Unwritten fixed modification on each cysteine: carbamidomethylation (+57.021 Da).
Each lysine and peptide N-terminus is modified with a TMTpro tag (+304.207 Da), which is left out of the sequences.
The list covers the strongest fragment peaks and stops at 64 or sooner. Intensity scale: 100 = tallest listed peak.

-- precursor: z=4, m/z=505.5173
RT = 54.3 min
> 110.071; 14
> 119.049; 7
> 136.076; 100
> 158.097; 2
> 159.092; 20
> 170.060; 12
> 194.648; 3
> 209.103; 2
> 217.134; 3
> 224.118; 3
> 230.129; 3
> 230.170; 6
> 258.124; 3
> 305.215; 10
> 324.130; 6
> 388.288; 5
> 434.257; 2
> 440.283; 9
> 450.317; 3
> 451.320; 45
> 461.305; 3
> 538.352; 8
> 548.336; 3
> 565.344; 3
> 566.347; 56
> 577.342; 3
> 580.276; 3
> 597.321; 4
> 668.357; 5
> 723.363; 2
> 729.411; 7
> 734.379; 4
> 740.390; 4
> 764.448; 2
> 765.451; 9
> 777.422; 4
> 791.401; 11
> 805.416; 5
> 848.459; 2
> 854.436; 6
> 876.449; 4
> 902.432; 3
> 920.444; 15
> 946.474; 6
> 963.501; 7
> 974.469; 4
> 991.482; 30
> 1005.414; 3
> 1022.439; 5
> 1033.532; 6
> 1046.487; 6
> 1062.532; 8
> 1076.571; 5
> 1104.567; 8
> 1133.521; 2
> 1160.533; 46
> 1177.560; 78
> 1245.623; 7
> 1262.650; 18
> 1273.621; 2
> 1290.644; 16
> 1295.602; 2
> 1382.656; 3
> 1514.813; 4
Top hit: WAEYHADIYDK
Probability: 99%
Mods: only the fixed ones; Theoretical neutral mass: 2018.0395 Da; Mass error: +0.3 ppm; Backbone bonds with an ion: 6 of 10; From protein: 14 kDa phosphohistidine phosphatase (Phpt1, A6JT83); Stretches of unproven order: W1-Y4, H5-A6
Peak identities: 451.320 y1; 566.347 y2; 729.411 y3; 854.436 b4; 1062.532 b6; 1177.560 b7; 1290.644 b8; 548.336 y2-H2O; 580.276 b7-H2O++; 1262.650 a8; 209.103 internal-HA; 324.130 internal-HAD; 110.071 H immonium; 136.076 Y immonium; 159.092 W immonium; 305.215 intact tag

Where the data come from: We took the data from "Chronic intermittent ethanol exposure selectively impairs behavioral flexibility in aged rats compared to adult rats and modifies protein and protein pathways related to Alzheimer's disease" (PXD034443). organism=Rattus norvegicus. Sample conditions: material: hippocampus; time: young adult (8 weeks old at start); tmt mix: ethanol gavage and water gavage rats; fraction: 1. Proteins were proteolysed with trypsin. The instrument used was Q Exactive HF.